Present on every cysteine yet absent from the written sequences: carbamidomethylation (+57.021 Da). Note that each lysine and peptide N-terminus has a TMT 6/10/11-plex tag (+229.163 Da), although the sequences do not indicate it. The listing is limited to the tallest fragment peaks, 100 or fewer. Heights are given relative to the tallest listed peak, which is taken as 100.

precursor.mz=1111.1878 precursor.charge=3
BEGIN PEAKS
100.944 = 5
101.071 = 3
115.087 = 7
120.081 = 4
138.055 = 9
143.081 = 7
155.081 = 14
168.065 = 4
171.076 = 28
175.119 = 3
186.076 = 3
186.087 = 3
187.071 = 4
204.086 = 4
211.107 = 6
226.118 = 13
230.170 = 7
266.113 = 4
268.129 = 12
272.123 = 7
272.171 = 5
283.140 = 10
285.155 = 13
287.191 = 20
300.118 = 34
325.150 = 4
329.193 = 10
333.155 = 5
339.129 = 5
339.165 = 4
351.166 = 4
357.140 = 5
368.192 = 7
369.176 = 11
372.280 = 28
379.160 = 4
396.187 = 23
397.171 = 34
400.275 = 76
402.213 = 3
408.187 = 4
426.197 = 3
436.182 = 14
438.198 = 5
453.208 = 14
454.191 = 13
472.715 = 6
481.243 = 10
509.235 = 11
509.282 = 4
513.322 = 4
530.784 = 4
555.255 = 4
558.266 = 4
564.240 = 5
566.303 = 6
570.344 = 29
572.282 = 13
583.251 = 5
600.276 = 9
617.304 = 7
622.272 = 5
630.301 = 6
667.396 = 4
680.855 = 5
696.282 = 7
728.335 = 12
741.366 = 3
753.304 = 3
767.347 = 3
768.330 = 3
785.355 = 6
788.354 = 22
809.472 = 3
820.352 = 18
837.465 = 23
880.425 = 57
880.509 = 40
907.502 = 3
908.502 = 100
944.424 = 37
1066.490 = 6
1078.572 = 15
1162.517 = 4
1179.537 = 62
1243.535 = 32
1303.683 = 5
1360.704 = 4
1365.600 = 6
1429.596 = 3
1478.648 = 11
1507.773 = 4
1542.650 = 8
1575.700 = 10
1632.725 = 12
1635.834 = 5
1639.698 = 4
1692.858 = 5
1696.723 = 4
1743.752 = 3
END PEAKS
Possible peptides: {"GLP(ox)GPP(ox)GAP(ox)GPQGFQGPP(ox)GEP(ox)GEP(ox)GGSGPM(ox)GPR": "65%", "GLP(ox)GPP(ox)GAP(ox)GPQGFQGPP(ox)GEP(ox)GEP(ox)GGSGP(ox)MGPR": "10%"}
Positional isomers that this scan does not fully resolve.
Measured neutral mass: 3330.542 Da
Assignments (top candidate): 175.119 = y1 | 272.171 = y2 | 329.193 = y3 | 630.301 = y6 | 944.424 = y10 | 472.715 = y10++ | 1243.535 = y13 | 622.272 = y13++ | 1429.596 = y15 | 1542.650 = y16 | 1639.698 = y17 | 820.352 = y17++ | 1696.723 = y18 | 287.191 = b1 | 400.275 = b2 | 513.322 = b3 | 570.344 = b4 | 667.396 = b5 | 837.465 = b7 | 908.502 = b8 | 1078.572 = b10 | 1303.683 = b12 | 1360.704 = b13 | 1507.773 = b14 | 1635.834 = b15 | 1692.858 = b16 | 509.282 = y5-CH4SO | 566.303 = y6-CH4SO | 880.425 = y10-CH4SO | 1066.490 = y12-CH4SO | 1179.537 = y13-CH4SO | 1365.600 = y15-CH4SO | 1478.648 = y16-CH4SO | 1575.700 = y17-CH4SO | 788.354 = y17-CH4SO++ | 1632.725 = y18-CH4SO | 372.280 = a2 | 809.472 = a7 | 880.509 = a8 | 268.129 = internal-P(ox)GP | 283.140 = internal-GPQ | 300.118 = internal-P(ox)GE | 325.150 = internal-GPP(ox)G | 333.155 = internal-QGF | 339.165 = internal-PP(ox)GA | 357.140 = internal-GEP(ox)G | 396.187 = internal-P(ox)GPQ | 397.171 = internal-PP(ox)GE | 438.198 = internal-P(ox)GPP(ox)G | 453.208 = internal-P(ox)GPQG | 509.235 = internal-P(ox)GPP(ox)GA | 558.266 = internal-PQGFQ | 600.276 = internal-P(ox)GPQGF | 101.071 = imm Q | 120.081 = imm F | 230.170 = cleaved tag

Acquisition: Sample from Mus musculus. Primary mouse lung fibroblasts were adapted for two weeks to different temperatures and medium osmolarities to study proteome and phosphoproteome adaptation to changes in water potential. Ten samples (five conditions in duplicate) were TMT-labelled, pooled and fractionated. Digested with trypsin. The instrument in this experiment was Q Exactive; ions were fragmented by HCD.